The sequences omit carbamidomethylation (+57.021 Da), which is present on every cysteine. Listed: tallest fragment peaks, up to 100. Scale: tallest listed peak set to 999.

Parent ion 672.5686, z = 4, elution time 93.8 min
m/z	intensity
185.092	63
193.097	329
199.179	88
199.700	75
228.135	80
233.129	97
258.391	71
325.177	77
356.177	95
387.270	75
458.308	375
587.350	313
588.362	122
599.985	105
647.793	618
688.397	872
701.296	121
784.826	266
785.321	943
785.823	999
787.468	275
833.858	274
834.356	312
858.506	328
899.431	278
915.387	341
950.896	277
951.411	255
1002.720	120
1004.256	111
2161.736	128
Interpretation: GYFEDRRPSAN(+0.98)CDPYAVTEAIVR, likely
Precursor neutral mass: 2686.245 Da
Peak annotations: int. PS (185.092) | a_2 (193.097) | y_3 (387.270) | y_4 (458.308) | y_5 (587.350) | b_11++ (647.793) | y_6 (688.397) | b_13++ (785.321) | b_13++ M+1 (785.823) | y_7 (787.468) | b_14++ (833.858) | b_14++ M+1 (834.356) | y_8 (858.506) | b_15++ (915.387) | b_16++ (950.896)

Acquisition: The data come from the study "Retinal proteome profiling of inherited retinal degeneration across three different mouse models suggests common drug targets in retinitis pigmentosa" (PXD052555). The origin of the sample is Mus musculus. Sample conditions: material: retina; genotype: Pde6b rd10 homozygous; health: retinitis pigmentosa model; time: postnatal day 38; setting: dark rearing to postnatal day 28, then cyclic light rearing for 9 days; sex: female. The proteins were cleaved with trypsin. Instrument used: Q Exactive. Fragmentation used: HCD.